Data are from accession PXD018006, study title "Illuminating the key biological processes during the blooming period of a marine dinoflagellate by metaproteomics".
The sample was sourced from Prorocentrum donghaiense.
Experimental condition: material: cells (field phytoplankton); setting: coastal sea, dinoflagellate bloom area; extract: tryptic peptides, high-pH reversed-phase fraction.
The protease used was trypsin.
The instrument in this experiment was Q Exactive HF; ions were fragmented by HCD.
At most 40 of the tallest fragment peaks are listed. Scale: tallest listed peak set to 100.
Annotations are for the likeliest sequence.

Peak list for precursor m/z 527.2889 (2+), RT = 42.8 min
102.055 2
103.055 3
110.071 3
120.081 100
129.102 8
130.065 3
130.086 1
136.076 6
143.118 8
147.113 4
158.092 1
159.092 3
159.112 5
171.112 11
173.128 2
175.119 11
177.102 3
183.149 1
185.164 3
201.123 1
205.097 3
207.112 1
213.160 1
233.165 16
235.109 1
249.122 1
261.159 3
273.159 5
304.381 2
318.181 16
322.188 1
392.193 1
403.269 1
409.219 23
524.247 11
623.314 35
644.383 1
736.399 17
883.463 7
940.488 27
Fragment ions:
175.119  y1 +R
322.188  y2 +F
409.219  y3 +S
524.247  y4 +D
623.314  y5 +V
736.399  y6 +I
883.463  y7 +F
940.488  y8 +G
171.112  b2 +IG
318.181  b3 +F
158.092  y1-NH3
392.193  y3-NH3
143.118  a2
177.102  int(GF-CO)
185.164  int(IV-CO)
205.097  int(GF)
207.112  int(SF-CO)
213.160  int(IV)
233.165  int(FI-CO)
235.109  int(SF)
261.159  int(FI)
120.081  immonium F
Match: IGFIVDSFR
How sure: near certain, 99%
Modifications: none
Formula: C50H76N12O13
Theoretical neutral mass: 1052.5655 Da
Mass error: -2.1 ppm
Bonds covered: 8 of 8
From protein: PUM-HD domain-containing protein (PCOR1329_LOCUS21377, A0ABN9RJS2)
Position in protein: 475-483